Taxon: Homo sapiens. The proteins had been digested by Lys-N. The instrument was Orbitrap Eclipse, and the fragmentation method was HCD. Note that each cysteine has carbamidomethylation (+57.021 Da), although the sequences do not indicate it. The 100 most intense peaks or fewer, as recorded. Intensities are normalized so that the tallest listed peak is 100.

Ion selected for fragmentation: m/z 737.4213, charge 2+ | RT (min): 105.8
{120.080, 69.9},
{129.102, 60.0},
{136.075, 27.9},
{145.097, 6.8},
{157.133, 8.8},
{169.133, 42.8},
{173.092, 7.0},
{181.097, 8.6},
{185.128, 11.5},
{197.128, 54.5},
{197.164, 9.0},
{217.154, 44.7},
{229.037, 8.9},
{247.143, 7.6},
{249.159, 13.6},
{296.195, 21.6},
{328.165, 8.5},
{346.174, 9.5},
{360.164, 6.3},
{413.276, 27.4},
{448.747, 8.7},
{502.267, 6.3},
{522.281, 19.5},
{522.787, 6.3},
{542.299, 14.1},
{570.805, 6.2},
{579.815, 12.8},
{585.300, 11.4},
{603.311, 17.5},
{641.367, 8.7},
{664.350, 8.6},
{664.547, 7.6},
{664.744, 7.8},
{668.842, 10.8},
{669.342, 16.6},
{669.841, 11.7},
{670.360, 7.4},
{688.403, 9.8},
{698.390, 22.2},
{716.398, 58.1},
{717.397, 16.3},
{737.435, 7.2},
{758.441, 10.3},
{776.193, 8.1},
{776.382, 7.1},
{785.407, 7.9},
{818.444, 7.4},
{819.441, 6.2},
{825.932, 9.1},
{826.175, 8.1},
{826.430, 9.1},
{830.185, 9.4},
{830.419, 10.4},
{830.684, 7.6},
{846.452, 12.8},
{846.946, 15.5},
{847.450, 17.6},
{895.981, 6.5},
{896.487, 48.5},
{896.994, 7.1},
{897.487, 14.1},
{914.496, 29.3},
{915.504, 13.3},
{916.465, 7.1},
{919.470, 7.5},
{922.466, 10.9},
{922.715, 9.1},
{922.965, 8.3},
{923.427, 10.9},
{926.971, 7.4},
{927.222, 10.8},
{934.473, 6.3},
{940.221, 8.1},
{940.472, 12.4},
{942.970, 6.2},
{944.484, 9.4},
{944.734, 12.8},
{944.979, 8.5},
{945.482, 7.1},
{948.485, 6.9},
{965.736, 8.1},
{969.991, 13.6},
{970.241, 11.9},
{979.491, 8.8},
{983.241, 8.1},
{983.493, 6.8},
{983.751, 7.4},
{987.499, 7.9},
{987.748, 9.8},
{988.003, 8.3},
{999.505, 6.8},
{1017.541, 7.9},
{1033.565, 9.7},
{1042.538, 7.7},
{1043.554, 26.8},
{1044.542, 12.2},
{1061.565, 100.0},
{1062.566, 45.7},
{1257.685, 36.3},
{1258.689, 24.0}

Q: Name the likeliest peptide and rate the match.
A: KEMLTLPTFPVVV 0.99

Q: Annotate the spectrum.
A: 1061.565 -> b9; 120.080 -> immonium F; 716.398 -> b6; 197.128 -> int. PV; 896.487 -> b8-H2O; 1062.566 -> b9 iso1; 217.154 -> y2; 169.133 -> int. PV-CO; 1257.685 -> b11; 914.496 -> b8; 413.276 -> y4; 1043.554 -> b9-H2O; 1258.689 -> b11 iso1; 698.390 -> b6-H2O; 296.195 -> int. PVV; 522.281 -> b9-H2O^2; 603.311 -> b5; 717.397 -> b6 iso1; 542.299 -> int. PTFPV; 897.487 -> b8-H2O iso1; 915.504 -> b8 iso1; 579.815 -> b10^2; 1044.542 -> b9-NH3; 585.300 -> b5-H2O; 758.441 -> y7; 688.403 -> a6; 1033.565 -> a9; 346.174 -> int. PTF; 448.747 -> b8-H2O^2; 641.367 -> int. PTFPVV; 328.165 -> int. PTF-H2O; 670.360 -> b12-NH3^2; 522.787 -> b9-H2O^2 iso1; 502.267 -> b4; 570.805 -> b10-H2O^2

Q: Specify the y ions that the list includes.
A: y2, y4 and y7.

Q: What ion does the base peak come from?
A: m/z 1061.565 represents b9, namely the first 9 residues (KEMLTLPTF), charge 1+.

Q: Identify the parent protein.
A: Synapsin-2 (SYN2, Q92777), residues 256 to 268.

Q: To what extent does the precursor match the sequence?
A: Calculated m/z: 737.4229; error: -2.2 ppm.